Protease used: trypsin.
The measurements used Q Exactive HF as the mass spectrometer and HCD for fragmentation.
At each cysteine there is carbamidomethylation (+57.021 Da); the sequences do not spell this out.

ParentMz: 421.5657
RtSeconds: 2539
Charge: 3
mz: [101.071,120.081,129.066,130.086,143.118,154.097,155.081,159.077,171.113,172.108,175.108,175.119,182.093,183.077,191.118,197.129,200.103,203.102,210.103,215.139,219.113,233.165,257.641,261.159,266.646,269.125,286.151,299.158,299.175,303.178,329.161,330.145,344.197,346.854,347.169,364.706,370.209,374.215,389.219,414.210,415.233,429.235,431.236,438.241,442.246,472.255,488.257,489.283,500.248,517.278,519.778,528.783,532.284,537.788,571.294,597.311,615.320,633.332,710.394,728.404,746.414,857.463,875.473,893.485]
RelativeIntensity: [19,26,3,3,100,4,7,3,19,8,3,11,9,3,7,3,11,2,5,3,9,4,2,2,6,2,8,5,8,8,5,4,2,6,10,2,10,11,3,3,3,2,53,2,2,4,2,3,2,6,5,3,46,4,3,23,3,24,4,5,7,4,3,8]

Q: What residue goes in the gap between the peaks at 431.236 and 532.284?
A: The distance between the peaks is 101.048, which fits the residue mass of threonine (T), 101.048.

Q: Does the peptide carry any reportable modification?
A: Modifications to report: none.

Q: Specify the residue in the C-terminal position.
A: R, that is, arginine.

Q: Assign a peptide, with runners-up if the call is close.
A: GIQAFLTTGAQR
Posterior probability: 0.99

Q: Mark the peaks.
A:
| m/z | ion |
|---|---|
| 175.119 | y1 +R |
| 303.178 | y2 +Q |
| 374.215 | y3 +A |
| 431.236 | y4 +G |
| 532.284 | y5 +T |
| 266.646 | y5^2 |
| 633.332 | y6 +T |
| 746.414 | y7 +L |
| 893.485 | y8 +F |
| 171.113 | b2 +GI |
| 299.175 | b3 +Q |
| 370.209 | b4 +A |
| 517.278 | b5 +F |
| 286.151 | y2-17 |
| 414.210 | y4-17 |
| 257.641 | y5-18^2 |
| 615.320 | y6-18 |
| 728.404 | y7-18 |
| 364.706 | y7-18^2 |
| 875.473 | y8-18 |
| 438.241 | y8-18^2 |
| 537.788 | y10-18^2 |
| 500.248 | b5-17 |
| 143.118 | a2 |
| 489.283 | a5 |
| 129.066 | internal GA |
| 159.077 | internal TG |
| 172.108 | internal QA-28 |
| 175.108 | internal TT-28 |
| 191.118 | internal AF-28 |
| 197.129 | internal LT-18 |
| 200.103 | internal QA |
| 203.102 | internal TT |
| 215.139 | internal LT |
| 219.113 | internal AF |
| 233.165 | internal FL-28 |
| 261.159 | internal FL |
| 347.169 | internal QAF |
| 101.071 | Q immonium |
| 120.081 | F immonium |

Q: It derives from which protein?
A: Allophycocyanin subunit alpha-B (apcD, P72870), residues 25 to 36.

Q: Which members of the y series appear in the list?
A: y1, y2, y3, y4, y5, y6, y7 and y8.